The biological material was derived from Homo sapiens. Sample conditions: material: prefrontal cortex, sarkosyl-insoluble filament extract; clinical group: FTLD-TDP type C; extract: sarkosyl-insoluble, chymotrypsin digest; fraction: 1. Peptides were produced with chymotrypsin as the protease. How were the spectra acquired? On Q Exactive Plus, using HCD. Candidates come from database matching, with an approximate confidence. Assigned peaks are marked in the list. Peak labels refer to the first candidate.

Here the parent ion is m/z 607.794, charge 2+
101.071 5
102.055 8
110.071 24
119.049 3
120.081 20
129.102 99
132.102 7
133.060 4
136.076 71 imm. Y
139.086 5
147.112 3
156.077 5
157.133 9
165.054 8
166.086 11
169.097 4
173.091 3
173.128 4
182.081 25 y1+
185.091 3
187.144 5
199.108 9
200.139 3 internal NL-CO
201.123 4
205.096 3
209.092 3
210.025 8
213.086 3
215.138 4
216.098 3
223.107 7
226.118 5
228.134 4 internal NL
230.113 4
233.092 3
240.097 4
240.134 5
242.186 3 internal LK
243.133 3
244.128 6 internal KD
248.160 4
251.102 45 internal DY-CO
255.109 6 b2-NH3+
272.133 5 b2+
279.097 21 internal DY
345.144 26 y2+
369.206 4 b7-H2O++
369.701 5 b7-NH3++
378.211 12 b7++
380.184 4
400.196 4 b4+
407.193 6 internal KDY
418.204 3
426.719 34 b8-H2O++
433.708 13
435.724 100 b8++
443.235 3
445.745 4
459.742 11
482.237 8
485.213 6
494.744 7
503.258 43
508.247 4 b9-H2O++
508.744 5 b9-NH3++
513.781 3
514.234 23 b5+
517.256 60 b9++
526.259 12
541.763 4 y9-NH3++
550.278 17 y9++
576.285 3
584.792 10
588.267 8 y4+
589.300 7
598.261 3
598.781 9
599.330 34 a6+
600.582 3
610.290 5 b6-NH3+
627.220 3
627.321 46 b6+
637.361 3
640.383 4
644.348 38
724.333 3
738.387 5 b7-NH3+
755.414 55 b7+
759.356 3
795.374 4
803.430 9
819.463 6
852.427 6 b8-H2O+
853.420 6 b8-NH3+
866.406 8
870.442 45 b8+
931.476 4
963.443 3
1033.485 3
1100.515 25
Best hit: DRGANLKDYY
Conf.: 99%
Formula: C53H79N15O18
Share of listed intensity explained: 55%
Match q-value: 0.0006
Neutral mass: 1213.573 Da
Stretches of unproven order: G3-A4